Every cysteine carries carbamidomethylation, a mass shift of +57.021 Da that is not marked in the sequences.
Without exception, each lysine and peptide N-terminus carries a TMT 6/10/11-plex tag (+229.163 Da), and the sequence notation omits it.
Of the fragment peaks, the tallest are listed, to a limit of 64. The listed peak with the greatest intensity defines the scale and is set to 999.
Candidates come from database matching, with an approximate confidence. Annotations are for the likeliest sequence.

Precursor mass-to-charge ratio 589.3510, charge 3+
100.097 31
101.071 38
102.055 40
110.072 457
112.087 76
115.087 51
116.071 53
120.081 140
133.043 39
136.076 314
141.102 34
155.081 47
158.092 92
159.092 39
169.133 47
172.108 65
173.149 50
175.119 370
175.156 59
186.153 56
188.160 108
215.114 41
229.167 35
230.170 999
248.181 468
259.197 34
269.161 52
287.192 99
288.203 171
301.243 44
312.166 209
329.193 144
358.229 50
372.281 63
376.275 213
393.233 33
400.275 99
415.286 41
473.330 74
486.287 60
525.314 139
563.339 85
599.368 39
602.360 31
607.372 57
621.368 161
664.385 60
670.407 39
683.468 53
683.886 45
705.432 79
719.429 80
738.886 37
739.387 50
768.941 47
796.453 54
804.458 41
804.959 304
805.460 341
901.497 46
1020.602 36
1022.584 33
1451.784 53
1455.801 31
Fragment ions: 112.087 = immonium R-NH3 | 136.076 = immonium Y | 158.092 = y(1)-NH3 | 175.119 = y(1) | 215.114 = y(2)-NH3 | 230.170 = whole tag | 259.197 = a(1) | 287.192 = b(1) | 312.166 = y(3)-NH3 | 329.193 = y(3) | 372.281 = a(2) | 400.275 = b(2) | 525.314 = y(5) | 563.339 = b(3) | 602.360 = y(9)²⁺ | 621.368 = b(7)²⁺ | 664.385 = b(4) | 683.886 = y(10)²⁺ | 719.429 = b(9)²⁺
Best candidate: GLYTYGKPVPGR, probability 99%
Modifications: only the fixed ones; Formula: C77[13C]8H134N18[15N]2O20; Calculated mass: 1765.0292 Da; Intensity explained: 44%; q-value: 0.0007; Protein match: Alpha-2-macroglobulin (A2M, Q7SIH1); Position in protein: 252-263; Peptide ends: one end was not made by the enzyme

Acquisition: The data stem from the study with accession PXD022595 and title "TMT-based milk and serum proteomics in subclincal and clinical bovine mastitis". Origin (species): Bos taurus. Sample details: material: serum. Protein cleavage by trypsin. What were the spectra measured on? Q Exactive.